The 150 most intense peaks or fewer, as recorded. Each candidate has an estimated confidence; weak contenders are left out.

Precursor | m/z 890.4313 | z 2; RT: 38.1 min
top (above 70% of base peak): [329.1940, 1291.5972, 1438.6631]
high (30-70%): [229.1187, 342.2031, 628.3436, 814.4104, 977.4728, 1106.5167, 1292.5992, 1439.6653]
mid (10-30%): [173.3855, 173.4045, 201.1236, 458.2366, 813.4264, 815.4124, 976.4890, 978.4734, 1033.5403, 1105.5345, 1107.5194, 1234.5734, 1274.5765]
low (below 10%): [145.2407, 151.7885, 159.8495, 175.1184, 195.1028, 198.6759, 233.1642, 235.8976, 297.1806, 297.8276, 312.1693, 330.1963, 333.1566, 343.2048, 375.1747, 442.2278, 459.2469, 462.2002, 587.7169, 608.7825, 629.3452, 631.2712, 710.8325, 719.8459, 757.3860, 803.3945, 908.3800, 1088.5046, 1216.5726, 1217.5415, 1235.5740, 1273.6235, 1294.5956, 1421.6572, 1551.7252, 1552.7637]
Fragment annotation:
175.1184 y1 +R
329.1940 y3 +PG
458.2366 y4 +E
628.3436 y6 +GL
757.3860 y7 +Q(+0.98)
814.4104 y8 +G
977.4728 y9 +Y
1106.5167 y10 +E
1234.5734 y11 +Q
1291.5972 y12 +G
1438.6631 y13 +F
229.1187 b2 +DL
342.2031 b3 +I
803.3945 b7
312.1693 y3-NH3
1088.5046 y10-H2O
1216.5726 y11-H2O
1217.5415 y11-NH3
608.7825 y11-H2O²⁺
1274.5765 y12-NH3
710.8325 y13-H2O²⁺
201.1236 a2
333.1566 internal FGQ
462.2002 internal FGQE
330.1963 y3 isotope
343.2048 b3 isotope
629.3452 y6 isotope
815.4124 y8 isotope
978.4734 y9 isotope
1107.5194 y10 isotope
1235.5740 y11 isotope
1292.5992 y12 isotope
1439.6653 y13 isotope
Candidate sequences:
#1 DLIFGQEYGQ(+0.98)GLEPGR	almost certain, 99%
Molecular formula: C79H118N20O27
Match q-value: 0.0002
From protein: NADH-quinone oxidoreductase subunit 1 (nqo1, A0A0D8FWY3)
Species: Ferrimicrobium acidiphilum

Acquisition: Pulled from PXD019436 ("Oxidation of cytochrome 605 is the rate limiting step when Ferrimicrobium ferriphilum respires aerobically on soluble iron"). The sample derives from Ferrimicrobium acidiphilum DSM 19497. Sample conditions: run type: fraction series; strain: DSM 19497; material: cells; fraction: basic reverse phase fraction 07. Proteolytic enzyme: trypsin. Setup: Orbitrap Fusion, HCD.